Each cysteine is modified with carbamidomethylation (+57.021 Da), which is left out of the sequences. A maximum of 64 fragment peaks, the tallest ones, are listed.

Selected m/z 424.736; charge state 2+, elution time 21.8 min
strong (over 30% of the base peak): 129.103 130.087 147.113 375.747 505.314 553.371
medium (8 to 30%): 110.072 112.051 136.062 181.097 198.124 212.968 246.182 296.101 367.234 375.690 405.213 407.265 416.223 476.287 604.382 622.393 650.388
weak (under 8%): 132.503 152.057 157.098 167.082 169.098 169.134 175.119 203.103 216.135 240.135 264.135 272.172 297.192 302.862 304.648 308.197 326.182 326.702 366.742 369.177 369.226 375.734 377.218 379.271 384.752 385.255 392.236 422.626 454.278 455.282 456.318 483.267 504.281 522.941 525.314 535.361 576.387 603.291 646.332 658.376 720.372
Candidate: KS[Phospho]PPLVK
Confidence: 99%
Formula: C36H66N9O12P; Monoisotopic mass: 847.4569 Da; Matched intensity: 60%; From protein: C-myc promoter-binding protein (DENND4A, Q7Z401); Location: 1239-1245; Taxon: Homo sapiens; Neutral mass: 847.457 Da
Peaks accounted for: 129.103 (y1-H2O) | 130.087 (y1-NH3) | 147.113 (y1) | 198.124 (b2-H3PO4) | 246.182 (y2) | 296.101 (b2) | 308.197 (internal-PPL) | 375.747 (precursor-H3PO4^2) | 407.265 (internal-PPLV) | 416.223 (precursor-NH3^2) | 456.318 (y4) | 505.314 (b5-H3PO4) | 553.371 (y5) | 603.291 (b5) | 604.382 (b6-H3PO4) | 622.393 (y6-H3PO4) | 720.372 (y6)

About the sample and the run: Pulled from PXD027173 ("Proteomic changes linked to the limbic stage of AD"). The biological source of the sample is Homo sapiens. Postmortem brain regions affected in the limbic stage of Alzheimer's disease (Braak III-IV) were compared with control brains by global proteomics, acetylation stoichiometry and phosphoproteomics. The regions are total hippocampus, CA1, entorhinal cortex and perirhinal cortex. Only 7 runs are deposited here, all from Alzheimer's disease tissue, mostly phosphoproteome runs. Experimental condition: material: brain tissue, entorhinal cortex; clinical group: Alzheimer's disease (Braak stage III-IV); extract: Fe(III)-IMAC phosphopeptide enrichment. Digested with trypsin. MS instrument: Q Exactive HF | fragmentation: HCD.